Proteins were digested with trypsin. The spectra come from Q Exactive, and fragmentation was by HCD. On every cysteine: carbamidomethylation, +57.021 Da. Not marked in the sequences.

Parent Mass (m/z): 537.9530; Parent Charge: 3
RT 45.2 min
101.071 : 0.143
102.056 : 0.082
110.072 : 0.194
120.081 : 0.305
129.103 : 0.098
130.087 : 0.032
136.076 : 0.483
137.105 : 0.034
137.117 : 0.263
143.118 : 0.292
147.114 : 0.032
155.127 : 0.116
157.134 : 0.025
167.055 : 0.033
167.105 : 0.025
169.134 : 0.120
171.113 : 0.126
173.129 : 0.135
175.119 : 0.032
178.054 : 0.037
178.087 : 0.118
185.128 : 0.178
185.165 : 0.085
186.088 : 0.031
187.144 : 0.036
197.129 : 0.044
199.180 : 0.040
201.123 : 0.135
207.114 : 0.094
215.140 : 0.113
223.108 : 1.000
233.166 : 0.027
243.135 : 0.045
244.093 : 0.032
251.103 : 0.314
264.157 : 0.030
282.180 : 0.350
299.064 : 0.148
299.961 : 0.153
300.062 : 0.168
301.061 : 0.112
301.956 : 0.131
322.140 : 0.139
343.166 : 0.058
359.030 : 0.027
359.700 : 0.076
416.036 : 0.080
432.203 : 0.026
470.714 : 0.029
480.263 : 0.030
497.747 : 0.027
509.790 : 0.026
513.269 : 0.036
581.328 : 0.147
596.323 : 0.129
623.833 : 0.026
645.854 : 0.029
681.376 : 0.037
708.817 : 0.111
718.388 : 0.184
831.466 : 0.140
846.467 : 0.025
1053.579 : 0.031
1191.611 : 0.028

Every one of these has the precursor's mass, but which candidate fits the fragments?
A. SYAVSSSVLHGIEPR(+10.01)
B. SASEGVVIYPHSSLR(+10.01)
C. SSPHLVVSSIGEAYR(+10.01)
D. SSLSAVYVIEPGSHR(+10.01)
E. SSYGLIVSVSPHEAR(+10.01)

A, namely SYAVSSSVLHGIEPR(+10.01).

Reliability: 99%
Assigned peaks:
- y1, 185.128
- y2, 282.180
- y5, 581.328
- y6, 718.388
- y6++, 359.700
- y7, 831.466
- y11++, 596.323
- y12++, 645.854
- y13++, 681.376
- b2, 251.103
- b3, 322.140
- a2, 223.108
- int. AV-CO, 143.118
- int. AV, 171.113
- int. IE-CO, 215.140
- int. IE, 243.135
- immonium E, 102.056
- immonium H, 110.072
- immonium Y, 136.076